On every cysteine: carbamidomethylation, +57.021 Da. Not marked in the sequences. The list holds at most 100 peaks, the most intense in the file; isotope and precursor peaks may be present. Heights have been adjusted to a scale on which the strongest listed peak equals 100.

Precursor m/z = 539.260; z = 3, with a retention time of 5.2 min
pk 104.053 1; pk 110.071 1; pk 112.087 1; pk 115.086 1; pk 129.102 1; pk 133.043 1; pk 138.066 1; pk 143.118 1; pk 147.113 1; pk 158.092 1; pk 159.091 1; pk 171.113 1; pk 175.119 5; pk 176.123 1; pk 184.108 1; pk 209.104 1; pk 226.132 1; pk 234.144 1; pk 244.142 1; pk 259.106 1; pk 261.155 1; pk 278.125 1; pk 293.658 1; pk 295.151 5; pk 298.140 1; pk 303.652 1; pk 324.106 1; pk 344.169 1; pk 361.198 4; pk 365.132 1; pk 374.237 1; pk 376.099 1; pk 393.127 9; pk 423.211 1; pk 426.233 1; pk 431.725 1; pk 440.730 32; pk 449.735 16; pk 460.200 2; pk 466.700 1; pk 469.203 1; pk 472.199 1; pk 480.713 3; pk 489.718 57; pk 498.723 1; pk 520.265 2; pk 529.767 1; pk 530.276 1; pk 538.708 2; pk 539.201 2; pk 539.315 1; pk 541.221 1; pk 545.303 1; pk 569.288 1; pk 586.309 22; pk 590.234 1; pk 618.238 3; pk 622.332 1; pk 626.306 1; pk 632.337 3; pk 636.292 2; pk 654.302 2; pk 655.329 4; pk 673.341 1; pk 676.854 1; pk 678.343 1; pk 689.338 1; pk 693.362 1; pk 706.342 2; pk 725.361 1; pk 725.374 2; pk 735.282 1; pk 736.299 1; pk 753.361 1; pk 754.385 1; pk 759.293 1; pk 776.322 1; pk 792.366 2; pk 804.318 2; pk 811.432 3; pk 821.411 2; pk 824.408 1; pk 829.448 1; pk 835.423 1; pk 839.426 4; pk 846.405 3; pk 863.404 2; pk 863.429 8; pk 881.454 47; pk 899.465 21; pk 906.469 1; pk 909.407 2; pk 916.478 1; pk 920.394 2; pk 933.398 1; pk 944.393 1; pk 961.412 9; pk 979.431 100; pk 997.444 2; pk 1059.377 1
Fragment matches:
* 104.053 = imm M
* 110.071 = imm H
* 129.102 = y1-H2O
* 133.043 = imm C(cam)
* 147.113 = y1
* 261.155 = y2
* 374.237 = y3
* 529.767 = y10-NH3(2+)
* 541.221 = b5
* 545.303 = y5
* 626.306 = a6
* 632.337 = y6
* 636.292 = b6-H2O
* 654.302 = b6
* 792.366 = y7
* 824.408 = b8
* 863.404 = y8
Best match: MGQHSLVACSGNLNK (0.90)
PTMs: only the fixed ones
Formula: C65H110N22O22S2
Calculated monoisotopic mass: 1614.7606 Da
Share of listed intensity explained: 5%
Cleavages seen: 9 of 14
Precursor neutral mass: 1614.758 Da
Order not fixed by the main ion series: M1-S5, G11-N12

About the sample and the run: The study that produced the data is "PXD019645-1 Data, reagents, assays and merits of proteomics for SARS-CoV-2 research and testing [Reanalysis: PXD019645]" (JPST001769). For digestion, trypsin was used. Instrument = Orbitrap Fusion Lumos.